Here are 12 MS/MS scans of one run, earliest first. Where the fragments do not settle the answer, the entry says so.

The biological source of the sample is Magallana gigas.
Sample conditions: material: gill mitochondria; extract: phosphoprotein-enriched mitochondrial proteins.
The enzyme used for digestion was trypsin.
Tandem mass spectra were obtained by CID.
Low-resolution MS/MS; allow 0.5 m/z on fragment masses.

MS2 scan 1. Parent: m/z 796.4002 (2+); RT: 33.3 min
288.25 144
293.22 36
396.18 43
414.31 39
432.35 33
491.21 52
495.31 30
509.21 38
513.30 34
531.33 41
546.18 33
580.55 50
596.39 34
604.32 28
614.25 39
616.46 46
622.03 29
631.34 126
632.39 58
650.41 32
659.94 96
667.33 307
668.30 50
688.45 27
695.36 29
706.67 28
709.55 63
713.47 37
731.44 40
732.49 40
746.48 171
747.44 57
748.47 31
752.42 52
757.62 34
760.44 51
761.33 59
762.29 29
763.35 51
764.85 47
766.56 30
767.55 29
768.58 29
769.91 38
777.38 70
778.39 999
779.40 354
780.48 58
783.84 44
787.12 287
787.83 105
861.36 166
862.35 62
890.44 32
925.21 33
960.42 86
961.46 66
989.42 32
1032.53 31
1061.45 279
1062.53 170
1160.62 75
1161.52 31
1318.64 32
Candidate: SSVSAVTVDDAQERK
ID confidence: near certain
Identified fragments:
b6-18: 513.30
b6: 531.33
a7: 604.32
y5: 631.34
y12(2+): 659.94
b8-18: 713.47
b8: 731.44
y6: 746.48
y6 isotope: 747.44
prec-18(2+): 787.12
y7: 861.36
y7 isotope: 862.35
y8: 960.42
b11: 1032.53
y9: 1061.45
y9 isotope: 1062.53
y12: 1318.64

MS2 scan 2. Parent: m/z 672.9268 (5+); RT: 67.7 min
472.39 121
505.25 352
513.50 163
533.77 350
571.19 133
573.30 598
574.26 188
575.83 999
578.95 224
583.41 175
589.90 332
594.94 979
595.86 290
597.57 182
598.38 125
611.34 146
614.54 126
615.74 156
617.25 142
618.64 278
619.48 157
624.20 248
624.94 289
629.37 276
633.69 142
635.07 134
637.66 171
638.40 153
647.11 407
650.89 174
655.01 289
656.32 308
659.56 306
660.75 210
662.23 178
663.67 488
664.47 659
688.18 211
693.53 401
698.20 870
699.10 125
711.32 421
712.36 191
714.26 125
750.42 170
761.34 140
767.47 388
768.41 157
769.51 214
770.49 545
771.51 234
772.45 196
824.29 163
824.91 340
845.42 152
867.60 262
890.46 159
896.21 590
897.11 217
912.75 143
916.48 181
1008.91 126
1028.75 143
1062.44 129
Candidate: TKEDVPGYN[+0.9840]GPANPEGPVYSVPVKDNPPHER
ID confidence: likely
Identified fragments:
b5: 573.30
b5 isotope: 574.26
y10(2+): 594.94
b12(2+): 615.74
y19(3+): 711.32
y15(2+): 867.60
b8: 890.46
y16(2+): 896.21
b18(2+): 912.75
b10: 1062.44

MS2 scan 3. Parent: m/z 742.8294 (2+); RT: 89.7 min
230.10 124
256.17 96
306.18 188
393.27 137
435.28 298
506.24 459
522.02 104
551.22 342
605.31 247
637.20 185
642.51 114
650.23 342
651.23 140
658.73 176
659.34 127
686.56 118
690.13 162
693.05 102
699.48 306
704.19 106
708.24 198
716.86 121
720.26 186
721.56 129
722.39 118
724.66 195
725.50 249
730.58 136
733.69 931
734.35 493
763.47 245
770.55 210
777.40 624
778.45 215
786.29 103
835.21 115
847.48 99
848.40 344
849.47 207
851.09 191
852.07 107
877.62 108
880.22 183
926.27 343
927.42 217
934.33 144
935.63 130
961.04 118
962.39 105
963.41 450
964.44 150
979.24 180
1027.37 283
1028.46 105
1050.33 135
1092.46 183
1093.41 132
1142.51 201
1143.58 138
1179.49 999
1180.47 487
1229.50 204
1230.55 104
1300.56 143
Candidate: C[+71.0371]MSEDAGDVAFLR
ID confidence: likely
Identified fragments:
b2: 306.18
y3: 435.28
y4: 506.24
b4: 522.02
y5: 605.31
b5: 637.20
b6-18: 690.13
b6: 708.24
y6: 720.26
prec-18(2+): 733.69
y7: 777.40
y7 isotope: 778.45
y8: 848.40
y8 isotope: 849.47
b8: 880.22
y9: 963.41
y9 isotope: 964.44
b9: 979.24
b10: 1050.33
y10: 1092.46
y10 isotope: 1093.41
y11: 1179.49
y11 isotope: 1180.47

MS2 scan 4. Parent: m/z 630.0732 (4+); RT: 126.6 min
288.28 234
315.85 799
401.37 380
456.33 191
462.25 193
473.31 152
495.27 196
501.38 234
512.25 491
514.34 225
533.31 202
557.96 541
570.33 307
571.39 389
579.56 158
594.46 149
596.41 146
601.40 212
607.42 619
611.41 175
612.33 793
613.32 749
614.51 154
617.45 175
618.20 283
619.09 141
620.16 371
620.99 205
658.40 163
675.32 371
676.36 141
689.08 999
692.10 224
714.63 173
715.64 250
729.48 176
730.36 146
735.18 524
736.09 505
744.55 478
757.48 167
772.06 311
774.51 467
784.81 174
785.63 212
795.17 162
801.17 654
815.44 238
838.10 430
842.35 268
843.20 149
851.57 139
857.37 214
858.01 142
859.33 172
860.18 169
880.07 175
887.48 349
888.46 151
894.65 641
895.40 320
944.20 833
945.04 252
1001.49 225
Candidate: AKPYDGDLLLAEC[+57.0215]DILVPAASER at M+1
ID confidence: near certain
Identified fragments:
b5(2+): 288.28
y6(2+): 315.85
y4: 462.25
y5: 533.31
b11(2+): 579.56
y7: 729.48
b15(2+): 838.10
y8 or b8-18: 842.35
b16(2+): 894.65
b17(2+): 944.20

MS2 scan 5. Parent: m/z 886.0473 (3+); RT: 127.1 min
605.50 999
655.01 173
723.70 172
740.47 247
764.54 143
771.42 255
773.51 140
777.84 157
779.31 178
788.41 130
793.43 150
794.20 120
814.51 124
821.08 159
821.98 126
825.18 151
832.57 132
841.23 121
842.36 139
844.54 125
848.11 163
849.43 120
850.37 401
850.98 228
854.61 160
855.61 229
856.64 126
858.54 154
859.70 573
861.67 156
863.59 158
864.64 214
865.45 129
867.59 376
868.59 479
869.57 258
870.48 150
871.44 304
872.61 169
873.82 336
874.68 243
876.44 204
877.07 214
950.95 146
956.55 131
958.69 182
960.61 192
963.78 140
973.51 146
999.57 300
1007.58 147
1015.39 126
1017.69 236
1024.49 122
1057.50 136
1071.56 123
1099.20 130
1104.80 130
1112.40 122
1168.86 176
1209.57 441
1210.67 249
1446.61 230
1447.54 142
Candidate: DDLDYNGYNYNVPLQMYDNNSK at M+1
ID confidence: likely
Not ruled out: DDLDYN[+0.9840]GYNYNVPLQMYDNNSK, long shot
Identified fragments (top candidate):
y10(2+): 605.50
y11(2+): 655.01
y6: 740.47
b7 or y13(2+): 793.43
y14(2+): 850.37
y7: 871.44
y7 isotope: 872.61
b8: 956.55
b16(2+): 958.69
y16(2+): 960.61
y8: 999.57
y17(2+): 1017.69
y18(2+): 1099.20
y9: 1112.40
y10: 1209.57
y10 isotope: 1210.67
b12: 1446.61
b12 isotope: 1447.54

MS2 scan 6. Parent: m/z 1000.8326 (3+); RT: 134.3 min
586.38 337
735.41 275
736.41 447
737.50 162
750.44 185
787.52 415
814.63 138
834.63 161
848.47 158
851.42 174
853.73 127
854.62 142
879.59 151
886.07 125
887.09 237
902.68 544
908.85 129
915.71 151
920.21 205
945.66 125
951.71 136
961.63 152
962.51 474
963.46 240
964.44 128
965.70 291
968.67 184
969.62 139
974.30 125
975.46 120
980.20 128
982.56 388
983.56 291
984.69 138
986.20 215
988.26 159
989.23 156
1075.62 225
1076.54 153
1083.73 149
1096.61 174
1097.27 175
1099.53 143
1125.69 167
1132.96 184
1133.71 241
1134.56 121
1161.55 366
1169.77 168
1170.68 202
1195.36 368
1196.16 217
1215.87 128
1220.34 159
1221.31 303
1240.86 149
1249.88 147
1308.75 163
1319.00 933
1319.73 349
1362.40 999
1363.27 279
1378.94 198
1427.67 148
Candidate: LYSPVTFTVFHYPEQDIQVGGYDVPK at M+1
ID confidence: very likely
Not ruled out: LYSPVTFTVFHYPEQ[+0.9840]DIQVGGYDVPK, long shot
Identified fragments (top candidate):
y7: 735.41
y8: 834.63
y15(2+): 854.62
y9: 962.51
y9 isotope: 963.46
y10: 1075.62
y10 isotope: 1076.54
b18(2+): 1083.73
y19(2+): 1096.61
b19(2+): 1132.96
b20(2+): 1161.55
y23(2+) or y12: 1319.00
y24(2+): 1362.40
b24(2+): 1378.94
b25(2+) or a12: 1427.67

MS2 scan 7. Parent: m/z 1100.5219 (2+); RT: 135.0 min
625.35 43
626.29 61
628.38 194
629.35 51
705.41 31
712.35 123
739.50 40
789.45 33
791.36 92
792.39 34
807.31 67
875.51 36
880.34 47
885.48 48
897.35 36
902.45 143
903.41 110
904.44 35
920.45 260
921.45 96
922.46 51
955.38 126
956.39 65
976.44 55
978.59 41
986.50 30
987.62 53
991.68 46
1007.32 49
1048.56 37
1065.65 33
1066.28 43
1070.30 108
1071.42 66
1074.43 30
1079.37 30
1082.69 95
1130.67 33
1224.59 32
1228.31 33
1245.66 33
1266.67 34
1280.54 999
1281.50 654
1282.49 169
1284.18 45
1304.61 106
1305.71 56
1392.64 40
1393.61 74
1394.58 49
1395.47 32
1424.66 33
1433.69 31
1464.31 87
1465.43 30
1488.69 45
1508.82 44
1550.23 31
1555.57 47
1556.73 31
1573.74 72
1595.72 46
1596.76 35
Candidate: LLYSQSDIPIDGWSFE[+14.0157]C[+57.0215]R
ID confidence: likely
Not ruled out: LLYSQSDIPIDGWSFEC[+57.0215]R[+14.0157], long shot
Identified fragments (top candidate):
y4: 625.35
y5: 712.35
b7: 807.31
y6-18: 880.34
b8-18: 902.45
b8: 920.45
b8 isotope: 921.45
y7: 955.38
y7 isotope: 956.39
y8: 1070.30
y8 isotope: 1071.42
b10: 1130.67
b11: 1245.66
y10: 1280.54
y10 isotope: 1281.50
y11: 1393.61
y11 isotope: 1394.58
b13: 1488.69
y13: 1595.72
y13 isotope: 1596.76

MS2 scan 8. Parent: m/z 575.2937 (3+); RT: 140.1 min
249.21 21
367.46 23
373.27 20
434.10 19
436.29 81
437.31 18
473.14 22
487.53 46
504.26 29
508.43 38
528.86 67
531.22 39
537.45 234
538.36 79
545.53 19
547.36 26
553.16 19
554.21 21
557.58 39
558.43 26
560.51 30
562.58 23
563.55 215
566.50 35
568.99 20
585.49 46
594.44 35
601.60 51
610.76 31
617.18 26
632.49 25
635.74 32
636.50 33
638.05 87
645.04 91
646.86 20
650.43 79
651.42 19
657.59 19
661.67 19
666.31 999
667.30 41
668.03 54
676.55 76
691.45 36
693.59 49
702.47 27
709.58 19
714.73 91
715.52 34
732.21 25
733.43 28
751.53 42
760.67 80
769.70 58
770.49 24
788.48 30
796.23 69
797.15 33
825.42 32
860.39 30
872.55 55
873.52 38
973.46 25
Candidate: N[+0.9840]AGEMIDKLTLTFNR
ID confidence: very likely
Identified fragments:
b4: 373.27
y3: 436.29
y3 isotope: 437.31
b5: 504.26
y4: 537.45
y4 isotope: 538.36
b11(2+): 594.44
b12(2+): 645.04
y5: 650.43
y5 isotope: 651.42
y11(2+): 676.55
y6-18: 733.43
y6: 751.53
y13-18(2+): 760.67
b8: 860.39
b9: 973.46

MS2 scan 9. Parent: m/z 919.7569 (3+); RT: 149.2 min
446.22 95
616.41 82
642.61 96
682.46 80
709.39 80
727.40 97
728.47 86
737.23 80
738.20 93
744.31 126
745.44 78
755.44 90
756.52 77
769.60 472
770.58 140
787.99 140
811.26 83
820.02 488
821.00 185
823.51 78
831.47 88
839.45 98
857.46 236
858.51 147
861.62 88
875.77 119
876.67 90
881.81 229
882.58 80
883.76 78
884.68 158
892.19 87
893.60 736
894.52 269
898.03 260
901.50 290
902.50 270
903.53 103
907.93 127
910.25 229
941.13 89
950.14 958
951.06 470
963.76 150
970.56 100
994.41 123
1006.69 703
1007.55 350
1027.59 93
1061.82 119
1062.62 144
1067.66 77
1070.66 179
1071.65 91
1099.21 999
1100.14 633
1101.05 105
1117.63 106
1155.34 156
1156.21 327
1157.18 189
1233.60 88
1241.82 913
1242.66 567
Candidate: LC[+57.0215]GDLGQILFTPMDSIYHEDQM[+15.9949]R at M+2
ID confidence: very likely
Not ruled out: LC[+57.0215]GDLGQILFTPM[+15.9949]DSIYHEDQMR at M+2, long shot
Identified fragments (top candidate):
b4: 446.22
b6: 616.41
b7: 744.31
b7 isotope: 745.44
y12(2+): 769.60
y13(2+): 820.02
y6: 831.47
b8-18: 839.45
b8: 857.46
b8 isotope: 858.51
b16(2+) or y22(3+): 881.81
y14(2+): 893.60
y15(2+): 950.14
b9: 970.56
y7: 994.41
y16(2+): 1006.69
y17(2+): 1070.66
y18(2+): 1099.21
b10: 1117.63
y21(2+): 1241.82

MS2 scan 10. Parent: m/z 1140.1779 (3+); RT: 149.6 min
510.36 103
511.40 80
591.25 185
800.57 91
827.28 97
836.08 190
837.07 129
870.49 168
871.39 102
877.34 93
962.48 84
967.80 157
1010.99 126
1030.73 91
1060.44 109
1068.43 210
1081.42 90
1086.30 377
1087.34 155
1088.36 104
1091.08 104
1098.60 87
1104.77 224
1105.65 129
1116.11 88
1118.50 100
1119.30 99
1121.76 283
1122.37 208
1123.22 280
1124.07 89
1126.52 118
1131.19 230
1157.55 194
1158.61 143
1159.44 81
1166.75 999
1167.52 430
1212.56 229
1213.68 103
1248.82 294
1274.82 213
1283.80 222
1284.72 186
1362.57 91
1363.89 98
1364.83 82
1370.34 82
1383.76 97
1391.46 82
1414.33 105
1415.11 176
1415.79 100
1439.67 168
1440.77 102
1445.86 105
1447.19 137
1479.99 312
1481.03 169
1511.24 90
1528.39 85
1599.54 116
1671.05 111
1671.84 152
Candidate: SSWVMTC[+57.0215]AYAPSGSYVAC[+57.0215]GGLDN[+0.9840]IC[+57.0215]SIYSLK
ID confidence: likely
Not ruled out: SSWVMTC[+57.0215]AYAPSGSYVAC[+57.0215]GGLDNIC[+57.0215]SIYSLK at M+1, long shot
Identified fragments (top candidate):
y4: 510.36
b5: 591.25
y7: 870.49
y7 isotope: 871.39
y17(2+): 967.80
y18(2+): 1010.99
b9-18: 1068.43
b9: 1086.30
b9 isotope: 1087.34
y9: 1098.60
b10: 1157.55
b10 isotope: 1158.61
y22(2+): 1166.75
y23(2+): 1248.82
y12: 1383.76
y13: 1440.77
y27(2+): 1479.99
y15: 1671.84

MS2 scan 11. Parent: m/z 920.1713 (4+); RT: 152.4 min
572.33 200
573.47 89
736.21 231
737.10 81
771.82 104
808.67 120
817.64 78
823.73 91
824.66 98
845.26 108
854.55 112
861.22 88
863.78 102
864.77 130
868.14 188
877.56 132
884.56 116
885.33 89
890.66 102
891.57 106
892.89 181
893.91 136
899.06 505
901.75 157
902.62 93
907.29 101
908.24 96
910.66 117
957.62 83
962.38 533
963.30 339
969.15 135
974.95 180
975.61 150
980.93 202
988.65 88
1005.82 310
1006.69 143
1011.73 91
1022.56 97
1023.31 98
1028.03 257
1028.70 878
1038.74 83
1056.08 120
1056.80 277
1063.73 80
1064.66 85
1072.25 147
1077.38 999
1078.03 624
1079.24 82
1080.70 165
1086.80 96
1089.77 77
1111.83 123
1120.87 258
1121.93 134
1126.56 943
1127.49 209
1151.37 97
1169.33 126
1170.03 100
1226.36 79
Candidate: unidentified

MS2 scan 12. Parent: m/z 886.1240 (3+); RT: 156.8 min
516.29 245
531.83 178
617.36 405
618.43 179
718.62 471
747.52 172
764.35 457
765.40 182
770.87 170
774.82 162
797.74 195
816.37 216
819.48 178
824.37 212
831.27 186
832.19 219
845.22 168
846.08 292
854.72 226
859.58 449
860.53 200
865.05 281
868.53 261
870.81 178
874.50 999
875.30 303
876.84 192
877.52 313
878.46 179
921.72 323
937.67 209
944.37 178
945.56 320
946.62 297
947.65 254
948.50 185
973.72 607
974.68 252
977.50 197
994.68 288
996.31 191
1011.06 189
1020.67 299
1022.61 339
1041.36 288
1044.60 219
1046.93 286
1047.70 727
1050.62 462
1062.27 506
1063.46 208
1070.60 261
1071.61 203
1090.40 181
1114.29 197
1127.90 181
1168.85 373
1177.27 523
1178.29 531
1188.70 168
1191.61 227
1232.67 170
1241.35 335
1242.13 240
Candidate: KDIDGLFNYALTLENAIM[+15.9949]TNVQR at M+1
ID confidence: near certain
Identified fragments:
y4: 516.29
y5: 617.36
y5 isotope: 618.43
y6: 764.35
y6 isotope: 765.40
b14(2+): 797.74
b15(2+): 854.72
y15(2+): 876.84
y7: 877.52
y7 isotope: 878.46
b17-18(2+): 937.67
b19(2+): 1070.60
b20(2+): 1127.90
b21(2+): 1177.27
y10: 1191.61
b22(2+): 1241.35